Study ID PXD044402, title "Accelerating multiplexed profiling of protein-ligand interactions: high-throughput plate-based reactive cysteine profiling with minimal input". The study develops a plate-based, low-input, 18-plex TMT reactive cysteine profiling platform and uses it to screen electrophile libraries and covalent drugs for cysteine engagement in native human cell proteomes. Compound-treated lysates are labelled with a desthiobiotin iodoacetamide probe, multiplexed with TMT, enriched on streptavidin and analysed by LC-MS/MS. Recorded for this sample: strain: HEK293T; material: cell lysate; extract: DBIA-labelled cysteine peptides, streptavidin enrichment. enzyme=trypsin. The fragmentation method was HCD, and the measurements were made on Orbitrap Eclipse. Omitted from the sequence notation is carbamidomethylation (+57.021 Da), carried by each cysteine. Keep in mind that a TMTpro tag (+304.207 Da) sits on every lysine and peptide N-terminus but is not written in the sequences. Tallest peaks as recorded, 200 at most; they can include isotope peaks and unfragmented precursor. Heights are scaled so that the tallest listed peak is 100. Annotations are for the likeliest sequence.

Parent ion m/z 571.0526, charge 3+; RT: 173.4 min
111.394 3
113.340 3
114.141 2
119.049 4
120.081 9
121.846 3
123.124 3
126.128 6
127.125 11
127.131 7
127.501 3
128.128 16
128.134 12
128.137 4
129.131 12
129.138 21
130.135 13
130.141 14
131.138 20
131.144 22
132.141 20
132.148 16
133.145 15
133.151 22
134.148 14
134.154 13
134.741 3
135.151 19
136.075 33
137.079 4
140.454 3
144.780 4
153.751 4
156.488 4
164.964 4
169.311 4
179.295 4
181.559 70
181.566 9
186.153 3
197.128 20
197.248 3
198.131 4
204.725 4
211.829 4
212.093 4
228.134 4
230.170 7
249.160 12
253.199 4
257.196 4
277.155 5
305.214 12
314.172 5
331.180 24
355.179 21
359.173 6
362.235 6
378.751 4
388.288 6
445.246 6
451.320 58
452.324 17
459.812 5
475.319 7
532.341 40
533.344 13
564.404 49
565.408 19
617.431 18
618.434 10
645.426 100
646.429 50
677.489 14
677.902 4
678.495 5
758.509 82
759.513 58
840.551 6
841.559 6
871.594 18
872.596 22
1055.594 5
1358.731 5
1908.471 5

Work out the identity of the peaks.
y1 at 451.320, y2 at 564.404, y3 at 677.489, y4 at 840.551, b1 at 362.235, b2 at 475.319, b3 at 532.341, b4 at 645.426, b5 at 758.509, b6 at 871.594, a4 at 617.431, int(IY-CO) at 249.160, int(IY) at 277.155, Y immonium at 136.075, whole tag at 305.214, reporter at 126.128, reporter at 127.125, reporter at 127.131, reporter at 128.128, reporter at 128.134, reporter at 128.137, reporter at 129.131, reporter at 129.138, reporter at 130.135, reporter at 130.141, reporter at 131.138, reporter at 131.144, reporter at 132.141, reporter at 132.148, reporter at 133.145, reporter at 133.151, reporter at 134.148, reporter at 134.154, reporter at 135.151, Y immonium M+1 at 137.079, y1 M+1 at 452.324, b3 M+1 at 533.344, y2 M+1 at 565.408, a4 M+1 at 618.434, b4 M+1 at 646.429, y3 M+1 at 678.495, b5 M+1 at 759.513, y4 M+1 at 841.559

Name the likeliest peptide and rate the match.
1. GLGIIIYLLK [almost certain, 99%]